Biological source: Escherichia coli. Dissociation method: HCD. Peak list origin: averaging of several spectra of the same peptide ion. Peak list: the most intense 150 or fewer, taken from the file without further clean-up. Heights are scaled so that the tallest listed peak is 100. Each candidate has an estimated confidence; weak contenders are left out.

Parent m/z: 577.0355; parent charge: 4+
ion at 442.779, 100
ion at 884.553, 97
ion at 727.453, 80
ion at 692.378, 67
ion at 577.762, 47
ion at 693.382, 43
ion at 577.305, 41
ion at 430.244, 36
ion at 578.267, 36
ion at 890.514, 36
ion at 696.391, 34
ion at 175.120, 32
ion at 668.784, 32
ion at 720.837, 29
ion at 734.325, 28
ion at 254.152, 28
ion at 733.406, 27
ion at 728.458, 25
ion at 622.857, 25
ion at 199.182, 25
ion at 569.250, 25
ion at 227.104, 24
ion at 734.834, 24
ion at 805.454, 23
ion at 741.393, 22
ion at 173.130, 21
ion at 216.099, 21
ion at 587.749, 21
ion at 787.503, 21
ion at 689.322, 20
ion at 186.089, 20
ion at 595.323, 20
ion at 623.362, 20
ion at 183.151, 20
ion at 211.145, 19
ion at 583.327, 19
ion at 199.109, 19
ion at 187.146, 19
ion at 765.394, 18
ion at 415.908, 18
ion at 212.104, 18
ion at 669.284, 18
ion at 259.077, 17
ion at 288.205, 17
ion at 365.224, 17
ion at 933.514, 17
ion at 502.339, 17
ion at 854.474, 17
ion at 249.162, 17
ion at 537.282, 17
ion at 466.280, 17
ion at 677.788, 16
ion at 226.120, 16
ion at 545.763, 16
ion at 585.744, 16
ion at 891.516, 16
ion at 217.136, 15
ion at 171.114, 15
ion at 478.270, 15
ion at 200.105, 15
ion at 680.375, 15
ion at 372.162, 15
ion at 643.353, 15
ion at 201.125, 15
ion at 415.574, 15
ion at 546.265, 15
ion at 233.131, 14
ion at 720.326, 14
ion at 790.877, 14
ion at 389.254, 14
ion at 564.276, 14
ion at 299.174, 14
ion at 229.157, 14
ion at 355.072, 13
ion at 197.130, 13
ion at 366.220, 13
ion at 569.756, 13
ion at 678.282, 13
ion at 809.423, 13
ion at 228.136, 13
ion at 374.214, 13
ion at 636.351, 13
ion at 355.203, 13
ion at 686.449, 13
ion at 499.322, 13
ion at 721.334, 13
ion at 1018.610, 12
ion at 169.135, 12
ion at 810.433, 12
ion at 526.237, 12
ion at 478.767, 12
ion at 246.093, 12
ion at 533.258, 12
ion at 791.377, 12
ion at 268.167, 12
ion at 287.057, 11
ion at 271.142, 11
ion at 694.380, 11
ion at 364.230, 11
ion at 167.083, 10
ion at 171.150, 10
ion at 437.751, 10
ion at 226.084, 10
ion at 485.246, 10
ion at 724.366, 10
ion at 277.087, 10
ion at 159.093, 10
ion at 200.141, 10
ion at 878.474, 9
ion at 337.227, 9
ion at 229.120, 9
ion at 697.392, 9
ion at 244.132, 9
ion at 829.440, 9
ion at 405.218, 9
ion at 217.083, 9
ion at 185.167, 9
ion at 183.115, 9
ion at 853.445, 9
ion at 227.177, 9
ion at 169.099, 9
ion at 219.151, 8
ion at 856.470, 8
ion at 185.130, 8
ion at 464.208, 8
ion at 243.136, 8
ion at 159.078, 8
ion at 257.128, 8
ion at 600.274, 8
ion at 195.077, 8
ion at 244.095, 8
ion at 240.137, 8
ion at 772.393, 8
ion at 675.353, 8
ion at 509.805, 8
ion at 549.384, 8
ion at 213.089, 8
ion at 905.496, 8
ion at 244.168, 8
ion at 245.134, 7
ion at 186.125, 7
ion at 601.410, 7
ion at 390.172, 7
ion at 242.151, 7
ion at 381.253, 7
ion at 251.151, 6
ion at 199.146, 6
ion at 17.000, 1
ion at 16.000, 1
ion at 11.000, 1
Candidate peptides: {"E[-18.0106]M[+15.9949]LLDAM[+15.9949]ENPEKYPQLTIR": "99%"}
Formula: C100H161N25O33S2
Share of listed intensity explained: 17%
Cleavages seen: 12 of 18
From protein: Formate acetyltransferase 1 (pflB, P09373)
Organism: Escherichia coli
Fragment annotation: y1+ at 175.120; y3-H2O++ at 186.125; b2-CH4SO+ at 195.077; b2+ at 259.077; y2+ at 288.205; y6++ at 364.230; b3+ at 372.162; y3+ at 389.254; y10+++ at 415.574; y10+++ isotope at 415.908; b4+ at 485.246; y4+ at 502.339; y8++ at 509.805; b5+ at 600.274; y10++ at 622.857; y10++ isotope at 623.362; y6+ at 727.453; y6+ isotope at 728.458; y14++ at 853.445; y7+ at 890.514; y7+ isotope at 891.516; y8+ at 1018.610